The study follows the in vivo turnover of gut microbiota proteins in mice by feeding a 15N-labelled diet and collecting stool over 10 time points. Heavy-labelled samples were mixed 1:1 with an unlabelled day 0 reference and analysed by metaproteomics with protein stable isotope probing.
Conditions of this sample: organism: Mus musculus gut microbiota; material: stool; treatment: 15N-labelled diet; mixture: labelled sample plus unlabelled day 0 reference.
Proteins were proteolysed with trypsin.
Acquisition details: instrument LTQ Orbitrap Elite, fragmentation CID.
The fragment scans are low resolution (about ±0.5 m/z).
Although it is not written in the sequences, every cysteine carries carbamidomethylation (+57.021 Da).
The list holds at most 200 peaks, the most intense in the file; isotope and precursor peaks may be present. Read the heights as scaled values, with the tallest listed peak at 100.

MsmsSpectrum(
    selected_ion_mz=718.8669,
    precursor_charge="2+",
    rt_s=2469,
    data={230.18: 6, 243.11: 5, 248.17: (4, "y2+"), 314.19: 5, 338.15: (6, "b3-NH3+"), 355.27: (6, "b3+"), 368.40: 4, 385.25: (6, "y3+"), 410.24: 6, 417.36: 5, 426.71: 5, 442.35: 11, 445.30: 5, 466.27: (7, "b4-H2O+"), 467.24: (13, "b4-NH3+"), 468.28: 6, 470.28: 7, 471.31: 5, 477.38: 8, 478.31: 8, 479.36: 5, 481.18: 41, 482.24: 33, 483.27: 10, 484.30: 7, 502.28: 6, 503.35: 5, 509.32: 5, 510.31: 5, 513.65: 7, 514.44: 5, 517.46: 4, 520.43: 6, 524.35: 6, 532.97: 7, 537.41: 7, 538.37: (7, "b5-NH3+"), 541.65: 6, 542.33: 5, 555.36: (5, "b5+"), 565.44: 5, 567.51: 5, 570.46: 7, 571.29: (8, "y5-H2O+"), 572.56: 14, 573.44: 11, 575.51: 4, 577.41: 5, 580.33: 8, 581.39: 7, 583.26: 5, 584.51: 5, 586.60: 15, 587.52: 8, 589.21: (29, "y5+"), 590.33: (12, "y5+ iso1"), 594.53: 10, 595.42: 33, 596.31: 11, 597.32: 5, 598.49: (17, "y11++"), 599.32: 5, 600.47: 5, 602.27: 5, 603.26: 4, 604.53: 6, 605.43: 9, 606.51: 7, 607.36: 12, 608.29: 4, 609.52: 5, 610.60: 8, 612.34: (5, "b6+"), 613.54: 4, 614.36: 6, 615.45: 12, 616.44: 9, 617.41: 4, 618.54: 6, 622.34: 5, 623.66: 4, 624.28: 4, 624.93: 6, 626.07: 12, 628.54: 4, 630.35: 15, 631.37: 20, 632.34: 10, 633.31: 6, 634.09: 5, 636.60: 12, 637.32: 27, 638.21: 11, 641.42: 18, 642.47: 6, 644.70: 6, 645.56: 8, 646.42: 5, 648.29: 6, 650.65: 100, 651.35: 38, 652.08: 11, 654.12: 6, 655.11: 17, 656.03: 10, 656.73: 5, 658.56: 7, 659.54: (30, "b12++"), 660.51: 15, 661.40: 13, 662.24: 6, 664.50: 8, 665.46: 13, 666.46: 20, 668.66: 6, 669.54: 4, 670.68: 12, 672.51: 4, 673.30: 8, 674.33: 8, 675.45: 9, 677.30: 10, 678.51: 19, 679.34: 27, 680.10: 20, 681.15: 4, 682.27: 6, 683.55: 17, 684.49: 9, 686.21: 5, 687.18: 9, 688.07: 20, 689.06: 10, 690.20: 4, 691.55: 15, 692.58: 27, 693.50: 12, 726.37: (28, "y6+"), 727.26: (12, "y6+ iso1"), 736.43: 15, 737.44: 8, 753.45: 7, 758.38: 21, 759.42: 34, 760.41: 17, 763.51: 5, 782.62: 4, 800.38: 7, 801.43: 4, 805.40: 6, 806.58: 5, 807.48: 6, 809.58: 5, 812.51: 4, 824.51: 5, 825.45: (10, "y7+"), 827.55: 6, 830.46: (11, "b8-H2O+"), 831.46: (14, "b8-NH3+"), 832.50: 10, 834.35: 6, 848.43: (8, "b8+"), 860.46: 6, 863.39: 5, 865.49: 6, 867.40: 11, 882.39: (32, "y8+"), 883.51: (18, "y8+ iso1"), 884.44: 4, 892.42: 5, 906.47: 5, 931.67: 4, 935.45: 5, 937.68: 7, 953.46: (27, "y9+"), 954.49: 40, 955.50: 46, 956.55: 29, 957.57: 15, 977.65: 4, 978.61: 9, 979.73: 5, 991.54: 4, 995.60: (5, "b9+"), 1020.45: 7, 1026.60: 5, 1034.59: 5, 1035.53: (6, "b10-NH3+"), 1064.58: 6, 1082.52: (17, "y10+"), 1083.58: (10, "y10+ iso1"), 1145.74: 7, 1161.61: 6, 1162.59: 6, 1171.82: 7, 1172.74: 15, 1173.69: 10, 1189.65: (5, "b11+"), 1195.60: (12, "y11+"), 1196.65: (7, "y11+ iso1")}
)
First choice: QLLEAGVHFGHQT (confident, 99%)
Modifications: none
Molecular formula: C64H97N19O19
Matched intensity: 18%
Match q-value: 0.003
Specificity: one end was not made by the enzyme